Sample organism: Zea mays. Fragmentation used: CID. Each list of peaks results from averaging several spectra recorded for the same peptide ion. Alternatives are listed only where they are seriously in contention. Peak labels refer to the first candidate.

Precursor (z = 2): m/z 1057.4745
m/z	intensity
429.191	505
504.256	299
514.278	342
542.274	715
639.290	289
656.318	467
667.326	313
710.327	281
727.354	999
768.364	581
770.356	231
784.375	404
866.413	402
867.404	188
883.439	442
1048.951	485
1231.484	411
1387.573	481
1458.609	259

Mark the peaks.
504.26 -> y_4 | 667.33 -> y_5 | 768.36 -> y_6 | 1231.48 -> y_10 | 1387.57 -> y_12 | 1458.61 -> y_13 | 429.19 -> b_4 | 542.27 -> b_5 | 656.32 -> b_6 | 727.35 -> b_7 | 784.38 -> b_8 | 883.44 -> b_9 | 639.29 -> b_6-17 | 710.33 -> b_7-17 | 866.41 -> b_9-17 | 514.28 -> a_5 | 1048.95 -> p-17^2 | 867.40 -> b_9-17 M+1

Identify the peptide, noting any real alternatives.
{"ALDEINAGVC[+57.0215]DGMTYDEIK": "near certain, 99%"}